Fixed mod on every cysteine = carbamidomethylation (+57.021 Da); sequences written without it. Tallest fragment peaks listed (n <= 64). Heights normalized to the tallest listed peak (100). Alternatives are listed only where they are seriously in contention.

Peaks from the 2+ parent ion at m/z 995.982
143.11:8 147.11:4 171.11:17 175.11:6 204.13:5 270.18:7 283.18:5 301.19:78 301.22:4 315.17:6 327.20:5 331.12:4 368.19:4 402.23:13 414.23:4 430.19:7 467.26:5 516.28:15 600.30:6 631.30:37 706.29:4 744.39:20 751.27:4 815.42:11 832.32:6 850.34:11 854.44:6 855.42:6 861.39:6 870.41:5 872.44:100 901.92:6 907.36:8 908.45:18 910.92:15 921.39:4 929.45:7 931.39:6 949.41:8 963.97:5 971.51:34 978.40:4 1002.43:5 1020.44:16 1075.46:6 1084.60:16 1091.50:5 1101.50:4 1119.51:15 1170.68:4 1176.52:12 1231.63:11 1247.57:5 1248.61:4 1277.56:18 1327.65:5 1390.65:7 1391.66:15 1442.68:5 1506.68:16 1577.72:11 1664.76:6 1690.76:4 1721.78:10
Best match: AVVGSADCM(ox)LVGAIDNTPGK - 0.99
Elemental formula: C82H139N23O30S2 | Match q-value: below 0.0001 | Residues the ladder does not order: A1-V2, P18-K20
Peak assignments: [(270.18, "b3"), (283.18, "y3-H2O"), (301.19, "y3"), (315.17, "internal VGSA"), (327.20, "b4"), (331.12, "internal DNT"), (402.23, "y4"), (414.23, "b5"), (467.26, "b6-H2O"), (516.28, "y5"), (600.30, "b7"), (631.30, "y6"), (744.39, "y7"), (815.42, "y8"), (854.44, "y9-H2O"), (855.42, "y9-NH3"), (861.39, "y17^2+"), (872.44, "y9"), (901.92, "y18-H2O^2+"), (907.36, "b9"), (910.92, "y18^2+"), (963.97, "parent-CH4SO^2+"), (971.51, "y10"), (1002.43, "b10-H2O"), (1020.44, "b10"), (1084.60, "y11"), (1101.50, "b11-H2O"), (1119.51, "b11"), (1231.63, "y12"), (1247.57, "b13"), (1391.66, "y13"), (1442.68, "y14-CH4SO"), (1506.68, "y14"), (1577.72, "y15"), (1664.76, "y16"), (1690.76, "b17"), (1721.78, "y17")]

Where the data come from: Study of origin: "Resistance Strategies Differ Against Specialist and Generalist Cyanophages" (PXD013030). The sample: organism: Synechococcus; treatment: cyanophage infection. Digestion protease: trypsin. Instrument used: Q Exactive. Fragmentation used: HCD.